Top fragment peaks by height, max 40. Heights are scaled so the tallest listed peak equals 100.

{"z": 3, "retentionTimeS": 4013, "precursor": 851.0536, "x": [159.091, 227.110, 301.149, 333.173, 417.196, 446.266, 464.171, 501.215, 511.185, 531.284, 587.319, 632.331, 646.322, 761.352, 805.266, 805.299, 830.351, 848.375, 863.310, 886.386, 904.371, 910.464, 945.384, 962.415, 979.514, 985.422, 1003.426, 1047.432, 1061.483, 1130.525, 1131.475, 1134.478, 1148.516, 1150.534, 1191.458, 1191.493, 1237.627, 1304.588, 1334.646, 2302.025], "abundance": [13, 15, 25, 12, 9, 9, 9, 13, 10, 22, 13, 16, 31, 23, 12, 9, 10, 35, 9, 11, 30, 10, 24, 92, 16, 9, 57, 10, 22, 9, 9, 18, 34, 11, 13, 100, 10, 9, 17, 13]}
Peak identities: 531.284 y4, 646.322 y5, 761.352 y6, 848.375 y7, 962.415 y8, 1061.483 y9, 1148.516 y10, 805.299 b7, 904.371 b8, 1003.426 b9, 1134.478 b10, 1191.493 b11, 1304.588 b12, 830.351 y7-H2O, 945.384 y8-NH3, 1130.525 y10-H2O, 1131.475 y10-NH3, 985.422 b9-H2O, 301.149 internal-SVN
Proposed sequence: YMNGHSDVVMGLVSVNSDDLNER
Match confidence: 99%
Calculated mass: 2550.1479 Da | Mass error: -3.5 ppm | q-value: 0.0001 | Residues whose order the peaks leave open: Y1-D7, L20-R23

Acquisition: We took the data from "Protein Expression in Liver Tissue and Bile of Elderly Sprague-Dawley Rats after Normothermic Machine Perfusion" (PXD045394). The sample analysed here came from Rattus norvegicus. Recorded for this sample: strain: Sprague-Dawley; material: liver tissue. The protease used was trypsin. Run on impact II.